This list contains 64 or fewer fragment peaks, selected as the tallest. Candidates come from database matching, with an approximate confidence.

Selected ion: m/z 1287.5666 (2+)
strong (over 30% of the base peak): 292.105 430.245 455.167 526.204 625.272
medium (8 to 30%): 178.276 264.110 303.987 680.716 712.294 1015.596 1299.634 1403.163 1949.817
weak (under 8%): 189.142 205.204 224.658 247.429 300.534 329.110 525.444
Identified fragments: [(430.245, "y(3)+ +PWK"), (292.105, "b(3)+ +GN[Ammonia-loss]H"), (455.167, "b(4)+ +Y"), (526.204, "b(5)+ +A"), (625.272, "b(6)+ +V"), (264.110, "a(3)+")]
Candidate peptides:
  GN[Ammonia-loss]HYAVSTFEGEGGYFETSQPWK [40%]
  something unlisted [60%]

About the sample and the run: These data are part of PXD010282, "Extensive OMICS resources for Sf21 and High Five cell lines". The study's record names Spodoptera frugiperda and Trichoplusia ni. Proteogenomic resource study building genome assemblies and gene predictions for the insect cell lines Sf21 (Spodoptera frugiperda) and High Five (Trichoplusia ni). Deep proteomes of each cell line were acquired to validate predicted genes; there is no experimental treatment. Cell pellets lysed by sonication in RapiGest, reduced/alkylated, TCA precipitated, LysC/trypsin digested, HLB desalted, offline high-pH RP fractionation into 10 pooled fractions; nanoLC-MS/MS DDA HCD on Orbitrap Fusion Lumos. Proteolytic enzyme: trypsin. The peak lists were processed by MaxQuant, which moves fragments of known charge to their 1+ m/z.